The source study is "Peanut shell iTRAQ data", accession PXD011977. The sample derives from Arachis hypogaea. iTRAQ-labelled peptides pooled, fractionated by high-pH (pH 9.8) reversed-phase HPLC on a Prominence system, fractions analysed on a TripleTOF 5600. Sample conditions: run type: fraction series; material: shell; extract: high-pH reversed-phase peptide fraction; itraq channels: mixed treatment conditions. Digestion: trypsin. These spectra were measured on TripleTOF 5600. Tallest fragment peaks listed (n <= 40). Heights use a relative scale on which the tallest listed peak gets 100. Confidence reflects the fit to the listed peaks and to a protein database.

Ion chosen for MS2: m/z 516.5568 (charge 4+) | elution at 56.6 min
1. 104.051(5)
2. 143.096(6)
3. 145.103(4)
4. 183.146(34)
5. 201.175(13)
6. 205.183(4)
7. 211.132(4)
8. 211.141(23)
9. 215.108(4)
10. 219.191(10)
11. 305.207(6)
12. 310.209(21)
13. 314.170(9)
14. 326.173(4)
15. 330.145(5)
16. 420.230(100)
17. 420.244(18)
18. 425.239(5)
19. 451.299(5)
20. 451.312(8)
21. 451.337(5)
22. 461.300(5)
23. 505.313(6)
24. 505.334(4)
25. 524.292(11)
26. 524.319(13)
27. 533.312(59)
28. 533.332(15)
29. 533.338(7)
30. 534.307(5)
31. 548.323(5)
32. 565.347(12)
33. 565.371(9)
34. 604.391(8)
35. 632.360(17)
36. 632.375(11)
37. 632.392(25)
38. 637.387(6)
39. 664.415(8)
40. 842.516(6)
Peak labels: 451.312 -> y(1), 565.371 -> y(2), 664.415 -> y(3), 420.244 -> b(1), 533.332 -> b(2), 632.392 -> b(3), 842.516 -> b(5), 548.323 -> y(2)-17, 505.334 -> a(2), 604.391 -> a(3), 310.209 -> internal LVP, 314.170 -> internal VVD, 637.387 -> internal PIVVDI, 104.051 -> imm M
Likeliest peptide: [iTRAQ8plex]-DLVPIVVDIMVNK[iTRAQ8plex] (0.99)
Modified residues: an iTRAQ 8-plex tag on the N-terminus and an iTRAQ 8-plex tag on K13 | Mass error: -16.5 ppm | Matched intensity: 28%